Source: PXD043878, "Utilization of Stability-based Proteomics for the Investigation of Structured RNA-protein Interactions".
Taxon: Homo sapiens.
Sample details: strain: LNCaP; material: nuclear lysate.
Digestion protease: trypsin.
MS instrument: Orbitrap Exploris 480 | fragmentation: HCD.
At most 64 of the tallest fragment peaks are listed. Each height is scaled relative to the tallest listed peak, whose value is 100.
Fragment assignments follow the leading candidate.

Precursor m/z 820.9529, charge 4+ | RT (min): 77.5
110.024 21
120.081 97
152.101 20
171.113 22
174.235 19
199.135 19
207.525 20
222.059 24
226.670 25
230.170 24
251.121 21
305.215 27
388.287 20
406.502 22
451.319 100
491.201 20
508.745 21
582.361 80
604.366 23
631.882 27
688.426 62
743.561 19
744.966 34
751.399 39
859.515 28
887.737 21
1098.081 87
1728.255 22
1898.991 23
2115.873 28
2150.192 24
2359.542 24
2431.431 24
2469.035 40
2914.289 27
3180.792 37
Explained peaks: 451.319: y1 +K(tmtpro), 582.361: y2 +M, 604.366: b3 +(tmtpro)-GLE, 631.882: b6(2+) +PEK(tmtpro), 688.426: b7(2+) +I, 744.966: b8(2+) +I, 859.515: b11(2+) +GAT, 1098.081: b16(2+), 171.113: internal-IG, 120.081: immonium F, 305.215: cleaved tag
Match: (tmtpro)-GLEPEK(tmtpro)IIGATDSCGDLMFLMK(tmtpro), probable, 90%
Mods: a TMTpro tag on the N-terminus, a TMTpro tag on K6 and a TMTpro tag on K22 | Chemical formula: C127[13C]21H245N27[15N]6O42S3 | Calculated mass: 3279.7739 Da | Matched intensity: 49% | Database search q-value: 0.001 | Protein match: Chromobox protein homolog 5 (CBX5, P45973) | Residues: 120-141 | Order taken from the database: G1-E3, P4-K6, G9-T11, D12-D16, L17-L20